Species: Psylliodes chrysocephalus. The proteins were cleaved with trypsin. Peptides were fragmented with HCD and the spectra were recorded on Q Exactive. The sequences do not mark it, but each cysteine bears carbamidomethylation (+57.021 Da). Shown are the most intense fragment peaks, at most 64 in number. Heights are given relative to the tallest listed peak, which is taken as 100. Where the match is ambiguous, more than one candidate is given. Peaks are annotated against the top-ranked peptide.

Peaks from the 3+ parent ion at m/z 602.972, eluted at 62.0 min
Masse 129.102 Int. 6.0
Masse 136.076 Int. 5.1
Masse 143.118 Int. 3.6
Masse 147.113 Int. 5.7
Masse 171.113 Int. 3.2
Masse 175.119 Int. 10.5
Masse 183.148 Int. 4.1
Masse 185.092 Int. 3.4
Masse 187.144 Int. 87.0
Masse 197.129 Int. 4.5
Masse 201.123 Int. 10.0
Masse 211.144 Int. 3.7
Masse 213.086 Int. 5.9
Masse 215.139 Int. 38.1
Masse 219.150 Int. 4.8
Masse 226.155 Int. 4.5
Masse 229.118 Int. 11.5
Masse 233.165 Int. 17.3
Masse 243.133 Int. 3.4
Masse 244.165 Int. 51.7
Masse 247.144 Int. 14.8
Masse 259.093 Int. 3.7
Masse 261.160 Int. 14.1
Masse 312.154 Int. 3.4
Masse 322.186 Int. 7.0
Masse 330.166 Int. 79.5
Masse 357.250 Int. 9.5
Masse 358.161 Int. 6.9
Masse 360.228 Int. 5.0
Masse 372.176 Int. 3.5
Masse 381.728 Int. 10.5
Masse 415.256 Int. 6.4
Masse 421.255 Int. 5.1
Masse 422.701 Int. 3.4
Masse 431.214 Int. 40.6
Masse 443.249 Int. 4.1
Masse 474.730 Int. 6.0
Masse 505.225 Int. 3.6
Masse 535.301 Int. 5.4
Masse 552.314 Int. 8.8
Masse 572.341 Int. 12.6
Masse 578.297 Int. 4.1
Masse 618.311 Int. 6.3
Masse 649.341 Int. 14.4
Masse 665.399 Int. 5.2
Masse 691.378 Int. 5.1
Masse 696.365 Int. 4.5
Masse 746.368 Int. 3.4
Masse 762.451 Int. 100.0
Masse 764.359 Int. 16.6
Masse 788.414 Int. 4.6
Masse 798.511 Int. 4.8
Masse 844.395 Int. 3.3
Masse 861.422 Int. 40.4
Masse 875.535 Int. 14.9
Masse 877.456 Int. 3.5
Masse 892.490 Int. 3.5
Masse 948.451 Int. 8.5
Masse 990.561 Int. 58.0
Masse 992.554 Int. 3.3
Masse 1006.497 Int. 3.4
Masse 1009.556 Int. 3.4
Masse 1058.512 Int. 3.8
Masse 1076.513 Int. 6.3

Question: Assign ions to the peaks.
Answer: 175.119 (y1); 233.165 (a2); 261.160 (b2); 322.186 (y2); 358.161 (int VEE); 360.228 (b3); 372.176 (int EEL); 421.255 (y3); 422.701 (y7-NH3^2+); 431.214 (y7^2+); 474.730 (y8^2+); 505.225 (int FVEE); 535.301 (y4); 618.311 (b5); 649.341 (y5); 788.414 (b7); 844.395 (y7-NH3); 861.422 (y7); 948.451 (y8); 1076.513 (y10)

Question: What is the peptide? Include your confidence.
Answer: IFVEELGASPDNNVFR (prob. 0.99)
Apparently also in the isolation window: TLDLPIYITR, charge 2, m/z 602.85; its peaks: 215.139 (b2); 330.166 (b3); 443.249 (b4); 552.314 (y4); 665.399 (y5); 762.451 (y6); 875.535 (y7); 990.561 (y8)